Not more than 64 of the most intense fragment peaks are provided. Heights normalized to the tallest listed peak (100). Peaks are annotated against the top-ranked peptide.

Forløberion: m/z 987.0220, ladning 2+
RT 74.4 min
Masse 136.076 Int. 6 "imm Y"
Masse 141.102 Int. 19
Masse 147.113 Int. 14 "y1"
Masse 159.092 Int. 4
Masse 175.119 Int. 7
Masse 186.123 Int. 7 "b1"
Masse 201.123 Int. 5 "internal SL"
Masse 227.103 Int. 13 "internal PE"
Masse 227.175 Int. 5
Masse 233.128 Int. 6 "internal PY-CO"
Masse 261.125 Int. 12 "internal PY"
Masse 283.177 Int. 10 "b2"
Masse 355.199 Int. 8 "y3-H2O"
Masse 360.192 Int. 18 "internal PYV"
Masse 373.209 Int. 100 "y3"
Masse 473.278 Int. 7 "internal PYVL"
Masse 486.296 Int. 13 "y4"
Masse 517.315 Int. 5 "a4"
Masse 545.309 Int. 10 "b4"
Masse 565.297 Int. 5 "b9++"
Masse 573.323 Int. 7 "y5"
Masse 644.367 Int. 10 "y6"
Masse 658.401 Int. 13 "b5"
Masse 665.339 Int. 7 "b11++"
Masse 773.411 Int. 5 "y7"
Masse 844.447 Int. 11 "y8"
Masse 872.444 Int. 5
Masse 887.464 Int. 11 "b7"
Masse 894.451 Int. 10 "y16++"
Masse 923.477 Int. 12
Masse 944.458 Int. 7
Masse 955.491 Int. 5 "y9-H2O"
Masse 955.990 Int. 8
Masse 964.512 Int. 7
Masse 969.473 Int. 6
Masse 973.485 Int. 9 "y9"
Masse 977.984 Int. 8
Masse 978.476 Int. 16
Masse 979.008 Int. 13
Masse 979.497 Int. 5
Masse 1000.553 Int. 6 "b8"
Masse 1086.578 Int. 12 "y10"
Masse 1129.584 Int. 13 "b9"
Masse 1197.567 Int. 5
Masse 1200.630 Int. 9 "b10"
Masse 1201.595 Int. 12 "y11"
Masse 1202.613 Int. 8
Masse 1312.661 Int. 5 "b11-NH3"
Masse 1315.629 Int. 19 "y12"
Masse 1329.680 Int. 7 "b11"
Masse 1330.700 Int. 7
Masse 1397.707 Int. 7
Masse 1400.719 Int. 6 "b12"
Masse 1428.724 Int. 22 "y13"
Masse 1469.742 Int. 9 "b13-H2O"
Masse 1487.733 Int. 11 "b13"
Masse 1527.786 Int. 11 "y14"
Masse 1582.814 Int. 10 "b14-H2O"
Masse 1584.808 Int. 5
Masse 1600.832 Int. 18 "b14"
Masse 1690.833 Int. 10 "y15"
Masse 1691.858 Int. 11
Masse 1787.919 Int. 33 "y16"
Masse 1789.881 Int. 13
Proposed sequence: [+57.0215]-KPYVLNDLEAEASLPEK (confidence 0.90)
PTMs: carbamidomethylation on the N-terminus | Molecular formula: C88H141N21O30 | Bonds covered: 15 of 16 | Species: Homo sapiens | Observed mass: 1972.029 Da | Order not fixed by the main ion series: P15-E16

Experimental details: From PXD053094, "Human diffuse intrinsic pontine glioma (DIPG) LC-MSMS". Material from Homo sapiens was analysed. enzyme=trypsin. Fragment spectra were generated by HCD and measured on Q Exactive HF.